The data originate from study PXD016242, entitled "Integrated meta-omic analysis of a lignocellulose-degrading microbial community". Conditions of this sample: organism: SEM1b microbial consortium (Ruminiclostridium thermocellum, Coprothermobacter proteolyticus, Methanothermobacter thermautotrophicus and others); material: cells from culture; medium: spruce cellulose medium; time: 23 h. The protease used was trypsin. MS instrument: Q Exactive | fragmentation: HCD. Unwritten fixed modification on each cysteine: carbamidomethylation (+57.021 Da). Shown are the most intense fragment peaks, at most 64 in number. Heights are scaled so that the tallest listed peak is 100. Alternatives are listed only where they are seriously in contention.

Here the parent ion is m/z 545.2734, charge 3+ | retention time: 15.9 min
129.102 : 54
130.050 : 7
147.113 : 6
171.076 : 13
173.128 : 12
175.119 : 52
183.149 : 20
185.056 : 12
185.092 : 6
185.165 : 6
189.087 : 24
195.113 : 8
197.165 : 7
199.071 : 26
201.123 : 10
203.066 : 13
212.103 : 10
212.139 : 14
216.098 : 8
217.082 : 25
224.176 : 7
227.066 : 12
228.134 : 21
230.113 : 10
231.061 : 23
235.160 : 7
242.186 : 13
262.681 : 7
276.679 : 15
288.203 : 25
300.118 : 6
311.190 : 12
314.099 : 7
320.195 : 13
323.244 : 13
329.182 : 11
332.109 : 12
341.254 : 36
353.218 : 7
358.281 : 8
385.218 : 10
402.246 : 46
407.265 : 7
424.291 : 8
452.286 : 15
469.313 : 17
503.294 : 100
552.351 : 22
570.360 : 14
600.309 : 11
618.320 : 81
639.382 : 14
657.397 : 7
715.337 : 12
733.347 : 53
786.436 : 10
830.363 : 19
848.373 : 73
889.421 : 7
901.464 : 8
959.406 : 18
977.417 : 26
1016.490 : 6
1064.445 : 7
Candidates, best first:
1. KLVQTSEDDDTNIR (very high)
Mods: none | Formula: C66H112N20O28 | Calculated monoisotopic mass: 1632.7955 Da | Matched intensity: 80% | Backbone bonds with an ion: 12 of 13 | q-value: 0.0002 | Observed mass: 1632.798 Da | Order not fixed by the main ion series: K1-L2
Labelled peaks:
- int TS-H2O, 171.076
- y_1, 175.119
- int TS, 189.087
- int SE-H2O, 199.071
- int DD-CO, 203.066
- int QT-H2O, 212.103
- int TN, 216.098
- int SE, 217.082
- b_2-H2O, 224.176
- int VQ, 228.134
- int QT, 230.113
- int DD, 231.061
- b_4^2, 235.160
- b_2, 242.186
- b_5-H2O^2, 276.679
- y_2, 288.203
- int SED-H2O, 314.099
- b_6-H2O^2, 320.195
- b_3-H2O, 323.244
- int VQT, 329.182
- int SED, 332.109
- b_3, 341.254
- y_3-NH3, 385.218
- y_3, 402.246
- b_4-NH3, 452.286
- b_4, 469.313
- y_4, 503.294
- b_5-H2O, 552.351
- b_5, 570.360
- y_5-H2O, 600.309
- y_5, 618.320
- b_6-H2O, 639.382
- b_6, 657.397
- y_6-H2O, 715.337
- y_6, 733.347
- b_7, 786.436
- y_7-H2O, 830.363
- y_7, 848.373
- b_8, 901.464
- y_8-H2O, 959.406
- y_8, 977.417
- b_9, 1016.490
- y_9, 1064.445